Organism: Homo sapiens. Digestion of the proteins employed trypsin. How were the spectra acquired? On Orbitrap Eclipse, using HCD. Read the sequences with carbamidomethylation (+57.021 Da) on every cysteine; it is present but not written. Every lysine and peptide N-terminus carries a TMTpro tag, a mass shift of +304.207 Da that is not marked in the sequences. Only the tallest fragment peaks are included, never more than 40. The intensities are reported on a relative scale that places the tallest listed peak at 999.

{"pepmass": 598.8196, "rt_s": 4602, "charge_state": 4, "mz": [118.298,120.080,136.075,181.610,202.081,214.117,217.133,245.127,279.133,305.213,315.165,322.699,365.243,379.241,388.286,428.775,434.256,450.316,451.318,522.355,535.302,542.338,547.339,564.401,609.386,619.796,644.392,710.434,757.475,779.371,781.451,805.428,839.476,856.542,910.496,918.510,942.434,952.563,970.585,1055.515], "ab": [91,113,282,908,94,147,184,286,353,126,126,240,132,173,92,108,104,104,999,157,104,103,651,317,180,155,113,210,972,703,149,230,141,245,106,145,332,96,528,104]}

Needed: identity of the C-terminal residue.
K, that is, lysine.

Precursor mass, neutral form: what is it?
2391.249 Da = 4 × (m/z − 1.00728).

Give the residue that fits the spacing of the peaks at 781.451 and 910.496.
A difference of 129.045 is observed; it matches glutamate (E), residue mass 129.043.

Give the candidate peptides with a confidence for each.
  ETEDYLNSLLEGCLK [99%]

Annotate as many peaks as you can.
m/z 451.318: y1
m/z 564.401: y2
m/z 781.451: y4
m/z 910.496: y5
m/z 434.256: b1
m/z 535.302: b2
m/z 779.371: b4
m/z 942.434: b5
m/z 1055.515: b6
m/z 315.165: LNS internal
m/z 136.075: immonium Y
m/z 305.213: whole tag

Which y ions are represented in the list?
y1, y2, y4 and y5.

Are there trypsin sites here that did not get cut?
The peptide contains none.

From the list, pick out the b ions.
b1, b2, b4, b5 and b6.